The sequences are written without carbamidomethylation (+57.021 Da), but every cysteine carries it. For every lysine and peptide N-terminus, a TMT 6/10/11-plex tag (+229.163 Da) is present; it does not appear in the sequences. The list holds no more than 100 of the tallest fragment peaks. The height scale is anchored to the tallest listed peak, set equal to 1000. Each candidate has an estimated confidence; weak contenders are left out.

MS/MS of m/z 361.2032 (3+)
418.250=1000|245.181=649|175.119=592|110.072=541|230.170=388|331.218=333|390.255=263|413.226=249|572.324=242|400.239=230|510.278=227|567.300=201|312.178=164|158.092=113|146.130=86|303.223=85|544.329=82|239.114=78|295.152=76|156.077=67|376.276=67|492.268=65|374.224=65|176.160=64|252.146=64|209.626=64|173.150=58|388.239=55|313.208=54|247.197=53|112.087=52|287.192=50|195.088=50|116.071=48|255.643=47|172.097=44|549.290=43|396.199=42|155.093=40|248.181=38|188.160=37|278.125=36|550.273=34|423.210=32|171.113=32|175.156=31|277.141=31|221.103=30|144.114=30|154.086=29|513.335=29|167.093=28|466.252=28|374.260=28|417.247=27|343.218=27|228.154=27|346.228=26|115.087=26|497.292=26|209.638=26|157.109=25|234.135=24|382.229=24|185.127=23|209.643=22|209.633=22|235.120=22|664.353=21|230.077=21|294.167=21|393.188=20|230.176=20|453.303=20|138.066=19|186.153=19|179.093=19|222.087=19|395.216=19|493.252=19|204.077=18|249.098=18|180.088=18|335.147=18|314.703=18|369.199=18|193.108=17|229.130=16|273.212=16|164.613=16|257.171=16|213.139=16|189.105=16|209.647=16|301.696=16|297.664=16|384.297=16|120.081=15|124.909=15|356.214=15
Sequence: TSPGPTHR (prob. 99%)
Calculated mass: 1080.5879 Da | Mass error: -0.1 ppm | Share of listed intensity explained: 66% | Neutral mass: 1080.588 Da | Order taken from the database: none
Interpreted peaks: 110.072 = imm(H), 112.087 = imm(R-NH3), 157.109 = y1-H2O, 158.092 = y1-NH3, 175.119 = y1, 221.103 = internal TH-H2O, 230.170 = intact tag, 239.114 = internal TH, 255.643 = y4^2, 294.167 = y2-H2O, 295.152 = y2-NH3, 303.223 = a1, 312.178 = y2, 331.218 = b1, 390.255 = a2, 393.188 = internal GPTH, 395.216 = y3-H2O, 396.199 = y3-NH3, 400.239 = b2-H2O, 413.226 = y3, 418.250 = b2, 492.268 = y4-H2O, 493.252 = y4-NH3, 497.292 = b3-H2O, 510.278 = y4, 544.329 = a4, 549.290 = y5-H2O, 550.273 = y5-NH3, 567.300 = y5, 572.324 = b4, 664.353 = y6

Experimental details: Organism(s): Homo sapiens. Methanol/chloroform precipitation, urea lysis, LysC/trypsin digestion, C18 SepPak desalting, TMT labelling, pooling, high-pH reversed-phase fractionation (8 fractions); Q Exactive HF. Conditions of this sample: run type: fraction series; material: cells; fraction: 7. The proteins had been digested by trypsin. Note that the data were acquired on Q Exactive HF with HCD fragmentation.